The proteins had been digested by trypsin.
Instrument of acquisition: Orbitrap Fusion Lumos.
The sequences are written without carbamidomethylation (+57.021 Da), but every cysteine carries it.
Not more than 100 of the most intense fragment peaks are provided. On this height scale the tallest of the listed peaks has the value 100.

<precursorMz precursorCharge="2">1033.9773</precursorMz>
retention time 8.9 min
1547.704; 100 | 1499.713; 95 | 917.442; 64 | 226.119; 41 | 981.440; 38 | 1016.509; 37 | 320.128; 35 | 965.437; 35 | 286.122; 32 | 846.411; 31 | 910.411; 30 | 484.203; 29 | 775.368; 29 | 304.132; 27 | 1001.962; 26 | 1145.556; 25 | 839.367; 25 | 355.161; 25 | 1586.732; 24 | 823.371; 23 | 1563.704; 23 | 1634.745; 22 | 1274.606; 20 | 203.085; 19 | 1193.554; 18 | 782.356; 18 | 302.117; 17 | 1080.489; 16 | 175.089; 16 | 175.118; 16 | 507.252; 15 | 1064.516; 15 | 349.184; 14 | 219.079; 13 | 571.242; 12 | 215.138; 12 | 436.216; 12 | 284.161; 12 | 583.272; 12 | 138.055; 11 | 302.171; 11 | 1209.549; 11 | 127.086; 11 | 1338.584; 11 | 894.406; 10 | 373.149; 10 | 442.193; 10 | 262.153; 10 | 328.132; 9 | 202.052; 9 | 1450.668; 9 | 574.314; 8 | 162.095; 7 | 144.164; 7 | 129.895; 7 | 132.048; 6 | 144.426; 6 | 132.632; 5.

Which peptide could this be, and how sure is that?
{"AM(+15.99)TLSPQEEVAAGQMASSSR": 0.98}

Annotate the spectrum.
175.12 -> y1; 262.15 -> y2; 349.18 -> y3; 436.22 -> y4; 507.25 -> y5; 823.37 -> y8; 894.41 -> y9; 965.44 -> y10; 1064.52 -> y11; 1193.55 -> y12; 1450.67 -> y14; 1547.70 -> y15; 1634.75 -> y16; 219.08 -> b2; 320.13 -> b3; 302.12 -> b3-H2O; 284.16 -> internal-TLS-H2O; 302.17 -> internal-TLS; 355.16 -> internal-PQE; 442.19 -> internal-SPQE; 484.20 -> internal-PQEE; 583.27 -> internal-PQEEV

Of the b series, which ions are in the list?
b2 and b3.

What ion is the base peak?
Ion: y15. m/z: 1547.704. Corresponds to the last 15 residues (PQEEVAAGQMASSSR), charge 1+.

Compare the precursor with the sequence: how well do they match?
Since the calculated m/z is 1033.9777, the error works out to -0.4 ppm.